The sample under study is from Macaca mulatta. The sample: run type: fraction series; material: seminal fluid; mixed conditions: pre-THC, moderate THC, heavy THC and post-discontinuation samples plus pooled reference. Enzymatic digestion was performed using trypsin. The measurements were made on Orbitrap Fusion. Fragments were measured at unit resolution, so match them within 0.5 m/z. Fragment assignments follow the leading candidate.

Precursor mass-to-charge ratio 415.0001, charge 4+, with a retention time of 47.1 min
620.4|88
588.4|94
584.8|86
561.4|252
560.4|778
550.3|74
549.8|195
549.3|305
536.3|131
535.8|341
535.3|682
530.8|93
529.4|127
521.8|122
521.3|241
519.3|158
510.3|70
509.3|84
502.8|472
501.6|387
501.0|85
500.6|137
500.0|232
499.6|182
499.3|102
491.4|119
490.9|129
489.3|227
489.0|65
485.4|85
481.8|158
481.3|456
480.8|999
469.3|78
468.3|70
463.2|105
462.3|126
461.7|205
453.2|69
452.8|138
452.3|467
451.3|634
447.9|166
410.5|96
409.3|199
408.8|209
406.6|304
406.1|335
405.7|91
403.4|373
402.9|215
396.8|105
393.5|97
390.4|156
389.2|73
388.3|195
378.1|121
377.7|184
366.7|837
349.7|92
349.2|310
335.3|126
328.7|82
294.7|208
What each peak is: 480.8 = y6^2+ | 366.7 = y7^3+ | 560.4 = b3 | 535.3 = b8^2+ | 451.3 = y1 | 349.2 = b4^2+ | 549.3 = y7^2+ | 561.4 = b3 isotope | 489.3 = b2 | 377.7 = b5^2+ | 588.4 = y2 | 620.4 = y9^2+ | 584.8 = y8^2+
Possible sequences:
* (tmtpro)-LAAHGPAFHK(tmtpro): 0.99
Modifications: a TMTpro tag on the N-terminus and a TMTpro tag on K10
Molecular formula: C65[13C]14H123N17[15N]4O17
Calculated monoisotopic mass: 1655.9757 Da
Precursor mass error: -2.6 ppm
Cleavages seen: 7 of 9
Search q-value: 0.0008
Source protein: Bis(5'-adenosyl)-triphosphatase ENPP4 (ENPP4, F7GTS7)
Residues: 349-358
Organism: Macaca mulatta
Cleavage: one end was not made by the enzyme